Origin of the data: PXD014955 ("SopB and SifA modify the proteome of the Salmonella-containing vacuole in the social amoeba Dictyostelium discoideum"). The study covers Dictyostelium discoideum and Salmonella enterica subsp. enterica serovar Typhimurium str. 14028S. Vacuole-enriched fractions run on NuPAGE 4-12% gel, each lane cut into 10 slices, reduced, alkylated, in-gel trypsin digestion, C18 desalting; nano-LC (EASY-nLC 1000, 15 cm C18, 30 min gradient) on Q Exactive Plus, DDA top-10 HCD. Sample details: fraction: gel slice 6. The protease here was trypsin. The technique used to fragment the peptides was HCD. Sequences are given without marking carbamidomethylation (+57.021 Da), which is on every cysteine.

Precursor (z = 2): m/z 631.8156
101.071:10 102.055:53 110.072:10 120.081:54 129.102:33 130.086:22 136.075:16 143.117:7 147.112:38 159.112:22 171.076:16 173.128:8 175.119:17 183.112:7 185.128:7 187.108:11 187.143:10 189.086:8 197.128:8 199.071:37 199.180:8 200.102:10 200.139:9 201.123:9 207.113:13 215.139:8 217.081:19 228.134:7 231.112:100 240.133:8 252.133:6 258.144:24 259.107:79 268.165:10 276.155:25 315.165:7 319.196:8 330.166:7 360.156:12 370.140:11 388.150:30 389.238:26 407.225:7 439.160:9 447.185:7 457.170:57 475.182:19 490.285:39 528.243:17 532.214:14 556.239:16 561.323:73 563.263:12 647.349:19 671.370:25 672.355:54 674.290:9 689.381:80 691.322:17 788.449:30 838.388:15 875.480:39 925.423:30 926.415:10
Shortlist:
1. [Gln->pyro-Glu]-QFESVQATLEK [confident, 99%]
Chemical formula: C56H87N13O20
Monoisotopic mass: 1261.6190 Da
Mass error: -1.9 ppm
Intensity explained: 78%
Cleavages seen: 9 of 10
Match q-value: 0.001
Source protein: Beta-ureidopropionase (pyd3, Q964D8)
Protein positions: 4-14
Taxon: Dictyostelium discoideum
Observed mass: 1261.617 Da
Order not fixed by the main ion series: Q1-F2
Fragment annotation:
* 101.071 = immonium Q
* 102.055 = immonium E
* 120.081 = immonium F
* 129.102 = y1-H2O
* 130.086 = y1-NH3
* 147.112 = y1
* 159.112 = int SV-CO
* 187.108 = int SV
* 187.143 = int TL-CO
* 189.086 = int ES-CO
* 197.128 = int TL-H2O
* 199.071 = int ES-H2O
* 200.102 = int QA
* 200.139 = int VQ-CO
* 215.139 = int TL
* 217.081 = int ES
* 228.134 = int VQ
* 231.112 = a2
* 258.144 = y2-H2O
* 259.107 = b2
* 276.155 = y2
* 315.165 = int SVQ
* 360.156 = a3
* 370.140 = b3-H2O
* 388.150 = b3
* 389.238 = y3
* 447.185 = a4
* 457.170 = b4-H2O
* 475.182 = b4
* 490.285 = y4
* 556.239 = b5-H2O
* 561.323 = y5
* 671.370 = y6-H2O
* 672.355 = y6-NH3
* 689.381 = y6
* 788.449 = y7
* 875.480 = y8